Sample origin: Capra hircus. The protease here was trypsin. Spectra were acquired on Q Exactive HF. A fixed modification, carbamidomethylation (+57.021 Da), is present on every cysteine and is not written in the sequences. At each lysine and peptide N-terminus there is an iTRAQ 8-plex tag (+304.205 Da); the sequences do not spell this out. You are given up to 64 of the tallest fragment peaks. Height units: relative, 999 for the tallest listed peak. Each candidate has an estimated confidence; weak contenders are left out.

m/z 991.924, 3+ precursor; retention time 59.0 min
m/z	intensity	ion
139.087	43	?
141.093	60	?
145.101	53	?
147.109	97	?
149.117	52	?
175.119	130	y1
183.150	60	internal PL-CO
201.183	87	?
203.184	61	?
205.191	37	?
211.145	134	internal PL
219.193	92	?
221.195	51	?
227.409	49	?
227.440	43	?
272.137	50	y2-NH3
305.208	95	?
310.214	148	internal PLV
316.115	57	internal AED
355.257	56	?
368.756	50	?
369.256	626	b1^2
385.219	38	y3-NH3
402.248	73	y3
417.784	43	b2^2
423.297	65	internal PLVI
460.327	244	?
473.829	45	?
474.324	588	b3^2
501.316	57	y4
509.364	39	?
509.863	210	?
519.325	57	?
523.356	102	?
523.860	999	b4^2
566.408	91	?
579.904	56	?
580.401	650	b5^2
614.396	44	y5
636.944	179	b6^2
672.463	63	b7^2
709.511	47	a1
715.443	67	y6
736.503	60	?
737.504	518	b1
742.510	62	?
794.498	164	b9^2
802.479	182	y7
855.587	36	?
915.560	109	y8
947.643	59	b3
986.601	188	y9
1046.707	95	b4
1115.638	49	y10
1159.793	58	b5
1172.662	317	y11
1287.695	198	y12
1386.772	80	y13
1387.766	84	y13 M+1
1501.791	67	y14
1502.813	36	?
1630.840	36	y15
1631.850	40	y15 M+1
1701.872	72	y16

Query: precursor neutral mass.
2972.750 Da, the result of (m/z minus 1.00728) times 3.

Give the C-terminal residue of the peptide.
Arginine, R.

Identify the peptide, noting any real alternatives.
  KPLVIIAEDVDGEALSTLVLNR (confidence 90%)

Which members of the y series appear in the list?
y1, y3, y4, y5, y6, y7, y8, y9, y10, y11, y12, y13, y14, y15 and y16.

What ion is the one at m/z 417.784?
m/z 417.784, ion b2^2, the first 2 residues (KP), charge 2+.

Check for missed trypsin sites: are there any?
Zero.